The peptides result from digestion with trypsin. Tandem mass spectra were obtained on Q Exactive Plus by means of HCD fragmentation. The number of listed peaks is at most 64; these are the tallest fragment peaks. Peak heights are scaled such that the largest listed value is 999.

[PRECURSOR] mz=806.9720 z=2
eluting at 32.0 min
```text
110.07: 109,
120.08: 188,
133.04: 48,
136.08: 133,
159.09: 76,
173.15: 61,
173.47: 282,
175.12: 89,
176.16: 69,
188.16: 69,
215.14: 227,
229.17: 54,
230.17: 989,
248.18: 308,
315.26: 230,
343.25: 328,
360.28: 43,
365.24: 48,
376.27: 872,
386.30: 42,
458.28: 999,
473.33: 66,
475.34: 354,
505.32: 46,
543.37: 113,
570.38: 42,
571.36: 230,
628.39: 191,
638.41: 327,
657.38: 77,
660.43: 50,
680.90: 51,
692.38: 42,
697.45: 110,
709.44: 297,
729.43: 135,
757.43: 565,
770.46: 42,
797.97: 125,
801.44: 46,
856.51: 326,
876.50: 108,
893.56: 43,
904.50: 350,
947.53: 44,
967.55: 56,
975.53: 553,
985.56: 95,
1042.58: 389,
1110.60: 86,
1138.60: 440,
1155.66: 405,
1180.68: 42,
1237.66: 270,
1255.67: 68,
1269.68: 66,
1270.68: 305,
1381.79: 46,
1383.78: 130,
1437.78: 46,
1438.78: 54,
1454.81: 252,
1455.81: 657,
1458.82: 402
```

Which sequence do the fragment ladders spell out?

For the precursor at m/z 806.9720 in charge state 2+, the neutral mass is 1611.929 Da.

From a start of water plus a proton (19.018), the y ions read from the C-terminal end:
y1 376.27: +357.25 = K(+229.16)
y2 475.34: +99.07 = V
y3 638.41: +163.07 = Y
y4 709.44: +71.03 = A
y5 856.51: +147.07 = F
y6 985.56: +129.05 = E
y7 1042.58: +57.02 = G
y8 1155.66: +113.08 = L/I
y9 1270.68: +115.02 = D
Difference between MH+ and the last y ion: 342.26 = L/I with the terminal +229.16

b series, read from the N-terminus, beginning at a proton (1.007):
b1 343.25: +342.24 = L/I with the terminal +229.16
b2 458.28: +115.03 = D
b3 571.36: +113.08 = L/I
b4 628.39: +57.03 = G
b5 757.43: +129.04 = E
b6 904.50: +147.07 = F
b7 975.53: +71.03 = A
b8 1138.60: +163.07 = Y
b9 1237.66: +99.06 = V
From the final b ion to the full peptide (MH+, water subtracted): 357.27 = K(+229.16)

Match: (+229.16)-LDLGEFAYVK(+229.16), calculated mass 1611.928 Da. Caveat: nothing in these steps tells L from I.

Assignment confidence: confident
Ion assignments:
458.28 b_2
230.17 whole tag
376.27 y_1
757.43 b_5
975.53 b_7
1138.60 b_8
1155.66 y_8
1042.58 y_7
475.34 y_2
904.50 b_6
343.25 b_1
638.41 y_3
856.51 y_5
1270.68 y_9
709.44 y_4
1237.66 b_9
315.26 a_1
571.36 b_3
628.39 b_4
120.08 Imm-F
729.43 a_5
136.08 Imm-Y
797.97 prec-18(2+)
543.37 a_3
876.50 a_6
985.56 y_6
1110.60 a_8
967.55 y_6-18